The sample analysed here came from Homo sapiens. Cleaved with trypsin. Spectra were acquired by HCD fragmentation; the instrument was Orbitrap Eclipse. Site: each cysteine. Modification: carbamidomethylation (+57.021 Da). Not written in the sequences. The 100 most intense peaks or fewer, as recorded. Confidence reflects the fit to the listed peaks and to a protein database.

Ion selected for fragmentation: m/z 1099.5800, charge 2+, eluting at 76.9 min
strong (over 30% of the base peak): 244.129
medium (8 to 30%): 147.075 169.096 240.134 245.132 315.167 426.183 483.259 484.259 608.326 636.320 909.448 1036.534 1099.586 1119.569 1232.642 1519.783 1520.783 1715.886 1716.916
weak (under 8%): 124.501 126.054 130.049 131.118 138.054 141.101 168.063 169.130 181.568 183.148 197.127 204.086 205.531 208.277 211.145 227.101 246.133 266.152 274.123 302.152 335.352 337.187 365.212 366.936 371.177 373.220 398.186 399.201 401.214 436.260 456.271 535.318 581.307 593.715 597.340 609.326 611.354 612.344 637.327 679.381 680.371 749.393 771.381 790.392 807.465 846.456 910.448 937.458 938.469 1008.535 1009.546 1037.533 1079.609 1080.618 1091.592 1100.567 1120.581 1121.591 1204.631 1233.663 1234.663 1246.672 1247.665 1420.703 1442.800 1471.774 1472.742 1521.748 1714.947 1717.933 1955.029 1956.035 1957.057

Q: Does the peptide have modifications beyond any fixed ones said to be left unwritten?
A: No modification to report.

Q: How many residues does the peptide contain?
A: 21 amino acid residues.

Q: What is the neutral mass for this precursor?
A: 2197.145 Da [(m/z − 1.00728) × 2].

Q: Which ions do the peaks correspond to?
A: y1 at 147.075, y2 at 244.129, y3 at 315.167, y5 at 483.259, y7 at 679.381, y11 at 1079.609, b2 at 274.123, b3 at 371.177, b5 at 581.307, b7 at 749.393, b8 at 909.448, b10 at 1119.569, b13 at 1420.703, b14 at 1519.783, b16 at 1715.886, b19 at 1955.029, y1-NH3 at 130.049, y2-NH3 at 227.101, p 2+ at 1099.586, int(PA-CO) at 141.101, int(PA) at 169.096, int(PL-CO) at 183.148, int(VP) at 197.127, int(PL) at 211.145, int(PAA) at 240.134, int(PPA) at 266.152, int(PGF) at 302.152, int(PAAP) at 337.187, int(PPAC) at 426.183, int(PGFVPV) at 597.340, int(PLPGFV) at 611.354, int(PLPPAC) at 636.320, y2 isotope at 245.132, y2 2nd isotope at 246.133, y5 isotope at 484.259, int(PLPPAC) isotope at 637.327, b8 isotope at 910.448, y11 isotope at 1080.618, b10 isotope at 1120.581, b10 2nd isotope at 1121.591, b14 isotope at 1520.783, b19 isotope at 1956.035

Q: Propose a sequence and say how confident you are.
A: LCPLPPACPLPGFVPVPAAPQ - 99%